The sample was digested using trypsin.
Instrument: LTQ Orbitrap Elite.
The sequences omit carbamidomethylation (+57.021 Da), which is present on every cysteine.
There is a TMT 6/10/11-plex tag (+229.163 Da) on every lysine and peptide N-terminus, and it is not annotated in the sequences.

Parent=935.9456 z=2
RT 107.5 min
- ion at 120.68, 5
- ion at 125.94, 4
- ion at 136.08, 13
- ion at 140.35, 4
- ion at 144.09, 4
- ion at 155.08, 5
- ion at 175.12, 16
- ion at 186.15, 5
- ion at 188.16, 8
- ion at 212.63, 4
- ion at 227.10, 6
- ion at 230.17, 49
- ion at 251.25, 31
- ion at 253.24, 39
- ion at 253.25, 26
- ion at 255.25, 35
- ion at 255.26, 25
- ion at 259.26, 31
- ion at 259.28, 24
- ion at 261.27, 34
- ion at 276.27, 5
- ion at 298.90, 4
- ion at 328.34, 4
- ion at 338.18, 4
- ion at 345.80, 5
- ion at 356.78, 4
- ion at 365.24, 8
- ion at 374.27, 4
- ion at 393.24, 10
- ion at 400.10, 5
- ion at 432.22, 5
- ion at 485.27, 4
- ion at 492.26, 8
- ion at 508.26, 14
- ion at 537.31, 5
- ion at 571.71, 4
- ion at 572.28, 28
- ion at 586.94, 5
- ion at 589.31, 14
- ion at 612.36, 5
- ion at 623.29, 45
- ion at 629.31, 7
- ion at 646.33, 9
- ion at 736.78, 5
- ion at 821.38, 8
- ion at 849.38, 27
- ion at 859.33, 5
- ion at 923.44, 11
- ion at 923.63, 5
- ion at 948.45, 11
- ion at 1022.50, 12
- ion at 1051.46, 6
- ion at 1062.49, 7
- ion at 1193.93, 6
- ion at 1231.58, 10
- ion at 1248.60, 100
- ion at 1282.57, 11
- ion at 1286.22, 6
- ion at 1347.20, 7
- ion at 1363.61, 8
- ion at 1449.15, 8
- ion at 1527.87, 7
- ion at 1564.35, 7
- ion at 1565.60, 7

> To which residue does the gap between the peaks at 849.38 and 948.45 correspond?
The gap comes to 99.07. The residue that fits is valine (V), residue mass 99.07.

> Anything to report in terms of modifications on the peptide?
Negative.

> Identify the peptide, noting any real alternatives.
1) YDDPEVNYGPPGYR (0.99)

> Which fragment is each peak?
ion	m/z
imm Y	136.08
internal GP	155.08
y1+	175.12
internal PE	227.10
tag ion	230.17
y2+	338.18
a1+	365.24
b1+	393.24
y4+	492.26
b2+	508.26
y5-NH3+	572.28
y5+	589.31
b3+	623.29
y6-NH3+	629.31
y6+	646.33
a5+	821.38
b5+	849.38
y8+	923.44
b6+	948.45
y9+	1022.50
b7+	1062.49
y11-NH3+	1231.58
y11+	1248.60
b9+	1282.57
y12+	1363.61

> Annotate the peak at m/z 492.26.
The ion observed at m/z 492.26 is y4+. It represents the last 4 residues (PGYR), charge 1+.

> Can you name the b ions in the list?
b1, b2, b3, b5, b6, b7 and b9.

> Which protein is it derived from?
Uncharacterized protein (MGAL_10B048180, A0A8B6CWA6), residues 13 to 26.

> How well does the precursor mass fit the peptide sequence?
The calculated m/z comes out at 935.9441, for an error of +1.6 ppm.